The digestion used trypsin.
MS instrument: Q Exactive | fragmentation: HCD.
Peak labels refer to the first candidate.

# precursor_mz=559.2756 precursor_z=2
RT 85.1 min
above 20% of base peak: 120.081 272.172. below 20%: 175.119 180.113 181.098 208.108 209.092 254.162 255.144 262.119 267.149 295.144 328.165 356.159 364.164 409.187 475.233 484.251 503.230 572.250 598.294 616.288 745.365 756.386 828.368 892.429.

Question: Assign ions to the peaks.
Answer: 272.172 is y2, 120.081 is F immonium, 828.368 is b7-H2O, 175.119 is y1, 267.149 is int. FF-CO, 208.108 is b2-H2O, 598.294 is y5, 209.092 is b2-NH3, 484.251 is y4, 255.144 is y2-NH3, 262.119 is int. FN, 409.187 is int. FFN, 892.429 is y7, 295.144 is int. FF, 356.159 is b3-NH3, 745.365 is y6, 254.162 is y2-H2O, 616.288 is b5-H2O, 503.230 is b4-NH3

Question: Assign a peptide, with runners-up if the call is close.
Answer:
1. QPFFNPDPR (99%)